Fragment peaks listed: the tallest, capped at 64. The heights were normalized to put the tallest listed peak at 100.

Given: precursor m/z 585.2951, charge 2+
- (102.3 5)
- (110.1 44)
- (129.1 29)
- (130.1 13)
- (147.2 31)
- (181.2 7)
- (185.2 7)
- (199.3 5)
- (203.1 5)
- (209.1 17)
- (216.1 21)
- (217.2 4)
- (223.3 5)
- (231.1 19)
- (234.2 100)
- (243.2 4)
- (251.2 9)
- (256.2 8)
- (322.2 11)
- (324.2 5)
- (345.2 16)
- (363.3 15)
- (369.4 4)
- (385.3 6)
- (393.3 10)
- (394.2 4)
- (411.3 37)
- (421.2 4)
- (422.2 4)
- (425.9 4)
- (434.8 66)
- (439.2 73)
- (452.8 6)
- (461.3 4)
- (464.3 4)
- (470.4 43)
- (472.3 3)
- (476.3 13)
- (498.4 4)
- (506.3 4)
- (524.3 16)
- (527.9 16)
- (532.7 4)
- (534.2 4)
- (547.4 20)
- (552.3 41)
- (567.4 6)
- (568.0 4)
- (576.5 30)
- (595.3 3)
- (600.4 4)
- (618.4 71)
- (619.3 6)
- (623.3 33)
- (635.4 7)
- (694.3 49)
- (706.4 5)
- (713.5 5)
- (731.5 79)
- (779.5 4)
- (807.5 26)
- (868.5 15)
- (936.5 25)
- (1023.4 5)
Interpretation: DDAHLAALESK
Confidence: confident
Formula: C49H80N14O19
Calculated mass: 1168.5724 Da
Intensity explained: 84%
Observed mass: 1168.576 Da
Residues the ladder does not order: none
Peak labels: [(110.1, "imm(H)"), (129.1, "y1-H2O"), (147.2, "y1"), (203.1, "a2"), (216.1, "y2-H2O"), (231.1, "b2"), (234.2, "y2"), (345.2, "y3-H2O"), (363.3, "y3"), (411.3, "a4"), (421.2, "b4-H2O"), (434.8, "y8(2+)"), (439.2, "b4"), (470.4, "y9(2+)"), (476.3, "y4"), (524.3, "a5"), (527.9, "y10(2+)"), (534.2, "b5-H2O"), (547.4, "y5"), (552.3, "b5"), (576.5, "p-H2O(2+)"), (595.3, "a6"), (600.4, "y6-H2O"), (618.4, "y6"), (619.3, "y6 isotope"), (623.3, "b6"), (694.3, "b7"), (713.5, "y7-H2O"), (731.5, "y7"), (779.5, "a8"), (807.5, "b8"), (868.5, "y8"), (936.5, "b9"), (1023.4, "b10")]

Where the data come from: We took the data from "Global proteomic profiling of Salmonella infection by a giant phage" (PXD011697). The sample was prepared from Salmonella phage SPN3US. Sample conditions: material: cells; medium: M9CA medium with glucose. Protein cleavage by trypsin. Tandem mass spectra were obtained on Orbitrap Fusion Lumos. Fragment m/z values are accurate only to about 0.5.